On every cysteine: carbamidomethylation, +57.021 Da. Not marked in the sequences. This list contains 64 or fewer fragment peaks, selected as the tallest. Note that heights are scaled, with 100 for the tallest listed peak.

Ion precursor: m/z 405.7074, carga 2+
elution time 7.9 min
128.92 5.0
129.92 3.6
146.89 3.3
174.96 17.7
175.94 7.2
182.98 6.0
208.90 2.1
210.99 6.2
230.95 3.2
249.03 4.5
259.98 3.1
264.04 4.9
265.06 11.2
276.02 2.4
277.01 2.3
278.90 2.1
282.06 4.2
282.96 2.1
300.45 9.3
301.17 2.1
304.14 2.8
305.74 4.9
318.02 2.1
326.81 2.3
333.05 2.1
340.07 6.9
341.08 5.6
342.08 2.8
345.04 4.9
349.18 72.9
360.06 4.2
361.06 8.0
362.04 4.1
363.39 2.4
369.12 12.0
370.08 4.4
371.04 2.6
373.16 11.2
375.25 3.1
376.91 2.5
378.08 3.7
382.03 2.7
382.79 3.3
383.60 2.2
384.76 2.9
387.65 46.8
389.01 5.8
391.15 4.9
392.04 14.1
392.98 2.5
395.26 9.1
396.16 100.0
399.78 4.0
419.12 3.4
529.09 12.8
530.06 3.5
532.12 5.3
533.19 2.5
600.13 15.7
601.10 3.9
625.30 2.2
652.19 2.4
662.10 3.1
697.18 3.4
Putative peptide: LPAHGCR - firm, 99%
Modifications: only the fixed ones
Explained intensity: 37%
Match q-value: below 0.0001
From protein: Ditrans,polycis-undecaprenyl-diphosphate synthase ((2E,6E)-farnesyl-diphosphate specific) (uppS, P60474)
Residues: 13-19
Taxon: Escherichia coli
Precursor neutral mass: 809.400 Da
Residues whose order the peaks leave open: G5-C6
Fragment matches:
174.96,y1
392.04,y3
529.09,y4
600.13,y5
300.45,y5++
697.18,y6
349.18,y6++
210.99,b2
282.06,b3
419.12,b4
318.02,y2-NH3
264.04,b3-H2O
182.98,a2
265.06,y4++ or b3-NH3
392.98,y3 isotope
530.06,y4 isotope
601.10,y5 isotope

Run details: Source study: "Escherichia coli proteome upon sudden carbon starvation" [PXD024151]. Source organism: Escherichia coli. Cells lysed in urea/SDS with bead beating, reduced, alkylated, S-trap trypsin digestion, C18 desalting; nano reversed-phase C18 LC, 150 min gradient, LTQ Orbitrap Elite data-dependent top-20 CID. Experimental condition: material: cells. Protease: trypsin. Instrument: LTQ Orbitrap Elite (fragmentation by CID). MS2 resolution: low (0.5 m/z tolerance).